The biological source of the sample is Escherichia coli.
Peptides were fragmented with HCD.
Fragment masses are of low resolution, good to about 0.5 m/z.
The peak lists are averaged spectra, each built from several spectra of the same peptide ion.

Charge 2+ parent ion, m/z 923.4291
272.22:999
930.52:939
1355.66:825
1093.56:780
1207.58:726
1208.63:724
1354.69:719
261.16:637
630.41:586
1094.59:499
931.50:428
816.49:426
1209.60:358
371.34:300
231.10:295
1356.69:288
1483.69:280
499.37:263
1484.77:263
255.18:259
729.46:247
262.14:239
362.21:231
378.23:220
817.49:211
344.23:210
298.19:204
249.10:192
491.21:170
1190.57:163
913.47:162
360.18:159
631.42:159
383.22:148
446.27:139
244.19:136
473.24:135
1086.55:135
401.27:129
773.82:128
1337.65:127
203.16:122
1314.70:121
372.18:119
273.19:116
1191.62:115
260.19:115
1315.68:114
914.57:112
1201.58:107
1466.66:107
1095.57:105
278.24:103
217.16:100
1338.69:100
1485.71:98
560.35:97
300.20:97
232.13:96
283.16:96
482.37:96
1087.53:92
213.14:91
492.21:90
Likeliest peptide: LM(+15.99)TEFNYN(+0.98)SVMQVPR
Confidence: low
Also possible: LM(+15.99)TEFN(+0.98)YNSVMQVPR [low]
These differ only in where the modification sits.
From protein: Large ribosomal subunit protein uL5 (rplE, P62399) | Position in protein: 16-30
Annotated peaks under the best match: 272.22 is y2, 1355.66 is y11, 1208.63 is y10, 261.16 is b2, 630.41 is y5, 1094.59 is y9, 931.50 is y8, 816.49 is y7, 1209.60 is y10+i, 371.34 is y3, 1356.69 is y11+i, 499.37 is y4, 1484.77 is y12, 255.18 is y2-NH3, 729.46 is y6, 362.21 is b3, 817.49 is y7+i, 344.23 is b3-H2O, 491.21 is b4, 1190.57 is y10-H2O, 913.47 is y8-H2O, 631.42 is y5+i, 473.24 is b4-H2O, 1337.65 is y11-H2O, 1095.57 is y9+i, 1485.71 is y12+i, 482.37 is y4-NH3